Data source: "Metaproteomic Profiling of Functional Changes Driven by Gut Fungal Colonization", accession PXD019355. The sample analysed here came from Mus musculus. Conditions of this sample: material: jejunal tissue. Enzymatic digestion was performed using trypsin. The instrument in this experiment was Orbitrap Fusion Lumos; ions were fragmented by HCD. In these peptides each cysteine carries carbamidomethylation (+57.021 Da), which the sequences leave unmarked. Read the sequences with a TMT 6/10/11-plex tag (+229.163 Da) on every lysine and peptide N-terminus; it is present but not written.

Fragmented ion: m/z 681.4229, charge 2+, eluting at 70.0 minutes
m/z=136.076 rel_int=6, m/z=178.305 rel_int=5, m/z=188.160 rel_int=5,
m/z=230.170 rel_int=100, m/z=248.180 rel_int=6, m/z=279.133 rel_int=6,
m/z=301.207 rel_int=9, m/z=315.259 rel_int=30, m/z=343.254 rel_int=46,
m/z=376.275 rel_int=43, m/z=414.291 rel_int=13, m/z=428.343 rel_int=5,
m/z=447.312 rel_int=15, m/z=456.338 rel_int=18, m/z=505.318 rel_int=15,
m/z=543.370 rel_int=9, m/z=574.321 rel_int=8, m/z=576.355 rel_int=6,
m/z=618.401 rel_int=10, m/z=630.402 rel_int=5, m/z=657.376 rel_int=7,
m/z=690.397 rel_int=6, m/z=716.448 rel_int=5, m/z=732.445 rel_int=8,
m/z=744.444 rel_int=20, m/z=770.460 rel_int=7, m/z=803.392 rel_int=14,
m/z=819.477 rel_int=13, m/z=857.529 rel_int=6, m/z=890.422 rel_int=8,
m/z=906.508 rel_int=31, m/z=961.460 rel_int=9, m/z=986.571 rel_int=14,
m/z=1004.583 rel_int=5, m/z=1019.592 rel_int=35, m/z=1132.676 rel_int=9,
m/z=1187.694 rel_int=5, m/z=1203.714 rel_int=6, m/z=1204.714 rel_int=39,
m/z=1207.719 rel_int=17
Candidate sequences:
  IISSNLEK (99%)
Bond coverage: 7 of 7; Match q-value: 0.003; Species: Mus musculus; Order taken from the database: none
What each peak is:
376.275  y1 +K
505.318  y2 +E
618.401  y3 +L
732.445  y4 +N
819.477  y5 +S
906.508  y6 +S
1019.592  y7 +I
343.254  b1 +I
456.338  b2 +I
543.370  b3 +S
630.402  b4 +S
744.444  b5 +N
857.529  b6 +L
986.571  b7 +E
315.259  a1
428.343  a2
716.448  a5
230.170  whole tag